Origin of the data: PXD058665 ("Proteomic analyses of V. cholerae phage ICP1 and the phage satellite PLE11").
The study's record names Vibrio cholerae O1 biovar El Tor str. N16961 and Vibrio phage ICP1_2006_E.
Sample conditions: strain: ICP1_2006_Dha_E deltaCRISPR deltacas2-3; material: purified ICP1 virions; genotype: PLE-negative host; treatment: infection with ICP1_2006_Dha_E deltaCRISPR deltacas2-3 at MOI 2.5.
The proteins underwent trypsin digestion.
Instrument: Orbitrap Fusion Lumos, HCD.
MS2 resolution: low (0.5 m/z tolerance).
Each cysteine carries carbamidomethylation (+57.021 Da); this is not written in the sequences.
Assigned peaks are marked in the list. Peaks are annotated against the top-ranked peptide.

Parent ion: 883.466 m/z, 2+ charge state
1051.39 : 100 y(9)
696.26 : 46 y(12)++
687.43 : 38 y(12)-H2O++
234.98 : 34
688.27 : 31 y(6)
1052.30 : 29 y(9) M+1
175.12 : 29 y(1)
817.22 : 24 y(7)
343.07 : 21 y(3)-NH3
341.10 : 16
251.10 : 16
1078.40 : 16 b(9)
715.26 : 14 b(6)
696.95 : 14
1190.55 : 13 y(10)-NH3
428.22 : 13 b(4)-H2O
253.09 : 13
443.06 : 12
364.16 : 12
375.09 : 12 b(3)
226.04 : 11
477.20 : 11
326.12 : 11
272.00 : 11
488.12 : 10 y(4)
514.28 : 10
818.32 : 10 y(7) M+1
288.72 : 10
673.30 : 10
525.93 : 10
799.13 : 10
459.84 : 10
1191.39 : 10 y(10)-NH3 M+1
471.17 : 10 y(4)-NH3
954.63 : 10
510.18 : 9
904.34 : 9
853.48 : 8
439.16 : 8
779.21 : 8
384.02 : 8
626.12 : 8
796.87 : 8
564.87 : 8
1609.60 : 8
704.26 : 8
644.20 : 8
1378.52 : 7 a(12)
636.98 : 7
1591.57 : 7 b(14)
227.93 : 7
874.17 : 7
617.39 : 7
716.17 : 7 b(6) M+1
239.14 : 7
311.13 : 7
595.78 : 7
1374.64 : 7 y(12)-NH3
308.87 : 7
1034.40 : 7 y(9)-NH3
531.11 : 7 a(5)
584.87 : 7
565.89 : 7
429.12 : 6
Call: MKDALRPHELSQGQR
Confidence in the match: very high, 99%
Formula: C73H124N26O23S
Theoretical neutral mass: 1764.9053 Da
Share of listed intensity explained: 54%
Cleavages seen: 6 of 14
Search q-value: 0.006
Measured neutral mass: 1764.917 Da
Order taken from the database: M1-D3, A4-R6, P7-H8, L10-S11, Q12-Q14